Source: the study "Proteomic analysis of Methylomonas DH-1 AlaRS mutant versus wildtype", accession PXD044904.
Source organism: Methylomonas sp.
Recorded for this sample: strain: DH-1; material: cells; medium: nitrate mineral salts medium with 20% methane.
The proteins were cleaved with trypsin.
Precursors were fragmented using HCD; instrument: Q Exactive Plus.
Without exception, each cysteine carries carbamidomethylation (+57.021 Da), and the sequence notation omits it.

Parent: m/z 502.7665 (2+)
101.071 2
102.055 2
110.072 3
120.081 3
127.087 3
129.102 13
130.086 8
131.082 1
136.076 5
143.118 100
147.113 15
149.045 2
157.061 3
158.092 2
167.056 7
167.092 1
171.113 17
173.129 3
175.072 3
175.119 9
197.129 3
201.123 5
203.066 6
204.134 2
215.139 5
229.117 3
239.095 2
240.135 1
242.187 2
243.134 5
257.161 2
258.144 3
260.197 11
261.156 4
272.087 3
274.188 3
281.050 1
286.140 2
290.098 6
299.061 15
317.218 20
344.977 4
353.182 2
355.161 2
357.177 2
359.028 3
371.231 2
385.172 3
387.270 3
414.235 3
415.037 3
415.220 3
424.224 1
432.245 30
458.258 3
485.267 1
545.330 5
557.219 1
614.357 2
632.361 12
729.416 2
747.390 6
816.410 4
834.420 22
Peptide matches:
* GISDSLN(+0.98)GLK (0.99)
Theoretical neutral mass: 1003.5186 Da; Precursor mass error: -0.1 ppm; Matched intensity: 73%; Neutral mass: 1003.518 Da
Peak identities:
147.113 → y1 +K
260.197 → y2 +L
317.218 → y3 +G
432.245 → y4 +N(+0.98)
545.330 → y5 +L
632.361 → y6 +S
747.390 → y7 +D
834.420 → y8 +S
171.113 → b2 +GI
258.144 → b3 +S
129.102 → y1-H2O
130.086 → y1-NH3
242.187 → y2-H2O
414.235 → y4-H2O
415.220 → y4-NH3
614.357 → y6-H2O
816.410 → y8-H2O
240.135 → b3-H2O
355.161 → b4-H2O
143.118 → a2
173.129 → int. IS-CO
175.072 → int. SD-CO
201.123 → int. IS
203.066 → int. SD
229.117 → int. LN(+0.98)
272.087 → int. SDS-H2O
286.140 → int. LN(+0.98)G
290.098 → int. SDS